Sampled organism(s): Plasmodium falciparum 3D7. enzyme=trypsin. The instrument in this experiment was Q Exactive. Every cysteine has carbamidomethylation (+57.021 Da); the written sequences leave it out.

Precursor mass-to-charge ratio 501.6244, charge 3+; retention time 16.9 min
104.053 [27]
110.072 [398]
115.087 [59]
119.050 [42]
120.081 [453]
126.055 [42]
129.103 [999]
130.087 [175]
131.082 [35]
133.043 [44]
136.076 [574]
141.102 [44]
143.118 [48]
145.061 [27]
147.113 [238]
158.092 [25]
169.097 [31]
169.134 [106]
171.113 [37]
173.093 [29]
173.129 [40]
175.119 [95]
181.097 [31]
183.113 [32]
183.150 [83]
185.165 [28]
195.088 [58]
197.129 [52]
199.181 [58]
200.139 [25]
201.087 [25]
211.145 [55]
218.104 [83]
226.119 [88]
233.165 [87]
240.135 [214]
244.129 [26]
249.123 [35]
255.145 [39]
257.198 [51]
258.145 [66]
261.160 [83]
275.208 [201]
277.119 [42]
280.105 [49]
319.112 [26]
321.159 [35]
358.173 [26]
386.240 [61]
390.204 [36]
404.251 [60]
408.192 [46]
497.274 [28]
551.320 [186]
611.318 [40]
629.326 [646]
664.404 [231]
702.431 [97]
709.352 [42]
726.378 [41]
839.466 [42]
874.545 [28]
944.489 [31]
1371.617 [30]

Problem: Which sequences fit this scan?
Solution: TGIKDNPLIFEKK
Confidence: confident
Close rivals: nothing close

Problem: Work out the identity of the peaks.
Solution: imm(F) at 120.081, y1-H2O at 129.103, y1-NH3 at 130.087, a2 at 131.082, y1 at 147.113, y2-H2O at 257.198, b5++ at 258.145, y2 at 275.208, internal KDN at 358.173, y3-H2O at 386.240, internal IFE at 390.204, y3 at 404.251, b5-H2O at 497.274, y4 at 551.320, b6-H2O at 611.318, b6 at 629.326, y5 at 664.404, b7-NH3 at 709.352, b7 at 726.378, b8 at 839.466, y7 at 874.545

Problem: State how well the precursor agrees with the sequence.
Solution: The theoretical value, m/z 501.6241, yields a relative error of +0.6 ppm.